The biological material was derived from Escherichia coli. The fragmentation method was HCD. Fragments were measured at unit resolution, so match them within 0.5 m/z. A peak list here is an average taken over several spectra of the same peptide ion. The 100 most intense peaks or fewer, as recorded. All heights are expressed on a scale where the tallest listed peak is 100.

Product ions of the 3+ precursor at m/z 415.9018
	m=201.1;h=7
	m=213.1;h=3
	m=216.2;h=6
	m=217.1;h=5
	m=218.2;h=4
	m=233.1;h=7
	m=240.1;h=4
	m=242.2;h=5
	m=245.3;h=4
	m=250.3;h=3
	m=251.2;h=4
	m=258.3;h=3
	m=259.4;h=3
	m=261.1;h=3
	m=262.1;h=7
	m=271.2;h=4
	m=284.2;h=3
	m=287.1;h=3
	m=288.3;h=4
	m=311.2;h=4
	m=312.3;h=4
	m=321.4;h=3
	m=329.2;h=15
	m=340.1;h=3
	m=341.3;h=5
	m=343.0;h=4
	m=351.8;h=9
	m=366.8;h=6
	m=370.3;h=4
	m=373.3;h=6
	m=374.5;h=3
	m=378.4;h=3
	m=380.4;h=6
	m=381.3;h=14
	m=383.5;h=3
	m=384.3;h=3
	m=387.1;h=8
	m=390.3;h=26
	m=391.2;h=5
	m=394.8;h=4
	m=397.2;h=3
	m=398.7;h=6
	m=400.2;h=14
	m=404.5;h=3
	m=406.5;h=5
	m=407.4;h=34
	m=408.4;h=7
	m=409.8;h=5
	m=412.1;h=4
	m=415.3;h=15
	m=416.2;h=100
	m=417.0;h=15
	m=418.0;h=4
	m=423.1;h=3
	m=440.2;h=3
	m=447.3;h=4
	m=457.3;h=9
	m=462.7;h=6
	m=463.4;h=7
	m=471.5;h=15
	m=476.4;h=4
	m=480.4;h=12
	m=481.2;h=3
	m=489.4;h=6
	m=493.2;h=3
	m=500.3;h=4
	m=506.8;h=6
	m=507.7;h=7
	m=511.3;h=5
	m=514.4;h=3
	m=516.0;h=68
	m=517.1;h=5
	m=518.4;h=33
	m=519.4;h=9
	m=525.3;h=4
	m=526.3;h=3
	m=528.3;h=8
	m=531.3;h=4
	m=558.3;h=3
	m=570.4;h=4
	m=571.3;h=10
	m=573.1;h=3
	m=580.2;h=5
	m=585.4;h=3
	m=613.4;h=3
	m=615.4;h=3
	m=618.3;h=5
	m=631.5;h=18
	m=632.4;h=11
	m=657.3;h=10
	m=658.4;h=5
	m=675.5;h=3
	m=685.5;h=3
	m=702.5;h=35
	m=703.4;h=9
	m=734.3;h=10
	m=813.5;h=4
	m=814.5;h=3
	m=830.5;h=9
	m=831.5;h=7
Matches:
#1 SKAEQALKQSR - very high
Modifications: none | Chemical formula: C51H92N18O18 | Theoretical neutral mass: 1244.6837 Da | Protein: Uncharacterized protein YqjD (yqjD, P64581) | Taxon: Escherichia coli
Explained peaks:
m/z 262.1: y2 +SR
m/z 390.3: y3 +Q
m/z 518.4: y4 +K
m/z 631.5: y5 +L
m/z 702.5: y6 +A
m/z 351.8: y6^2
m/z 830.5: y7 +Q
m/z 480.4: y8^2 +E
m/z 516.0: y9^2 +A
m/z 216.2: b2 +SK
m/z 287.1: b3 +A
m/z 615.4: b6 +EQA
m/z 500.3: y4-H2O
m/z 391.2: y3 iso1
m/z 519.4: y4 iso1
m/z 703.4: y6 iso1